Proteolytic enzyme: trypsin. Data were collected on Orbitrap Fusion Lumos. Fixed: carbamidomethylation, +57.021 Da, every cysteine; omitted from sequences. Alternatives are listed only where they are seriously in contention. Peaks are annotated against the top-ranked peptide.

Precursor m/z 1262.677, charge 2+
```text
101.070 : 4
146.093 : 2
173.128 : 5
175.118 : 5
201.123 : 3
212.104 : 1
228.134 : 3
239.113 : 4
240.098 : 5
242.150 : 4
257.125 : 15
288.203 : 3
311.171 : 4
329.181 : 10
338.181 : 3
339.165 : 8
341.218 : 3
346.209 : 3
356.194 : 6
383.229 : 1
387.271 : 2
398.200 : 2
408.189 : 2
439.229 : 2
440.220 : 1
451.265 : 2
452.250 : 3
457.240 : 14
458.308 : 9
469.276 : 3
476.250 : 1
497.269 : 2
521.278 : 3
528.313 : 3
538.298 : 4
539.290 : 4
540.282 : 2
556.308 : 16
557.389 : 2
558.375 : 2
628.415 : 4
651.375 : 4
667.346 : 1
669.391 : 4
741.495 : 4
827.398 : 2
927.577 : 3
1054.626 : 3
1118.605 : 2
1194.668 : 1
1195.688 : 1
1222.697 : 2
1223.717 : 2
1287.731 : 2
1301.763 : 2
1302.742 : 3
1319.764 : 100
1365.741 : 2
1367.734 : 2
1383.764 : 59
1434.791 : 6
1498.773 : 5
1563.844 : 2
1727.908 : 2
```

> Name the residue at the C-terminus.
Arginine, written R.

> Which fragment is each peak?
mz,ion
101.07,immonium Q
173.13,a2+
175.12,y1+
201.12,b2+
228.13,int(QV)
242.15,int(IQ)
257.13,int(QQ)
288.20,y2+
311.17,b3-H2O+
329.18,b3+
341.22,int(QVL)
356.19,int(QQV)
387.27,y3+
439.23,b4-H2O+
457.24,b4+
458.31,y4+
469.28,int(IQQV)
528.31,a5+
538.30,b5-H2O+
556.31,b5+
628.42,y6+
651.38,b6-H2O+
669.39,b6+
741.50,y7+
1054.63,y10-CH4SO+
1319.76,y13-CH4SO+
1365.74,y13-H2O+
1383.76,y13+
1434.79,y14-CH4SO+
1727.91,y16+

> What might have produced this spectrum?
SIQQVLQTQDPPATM[+15.9949]ELAVAVLR, probability 99%

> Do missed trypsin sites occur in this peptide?
Count: 0.

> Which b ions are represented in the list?
b2, b3, b4, b5 and b6.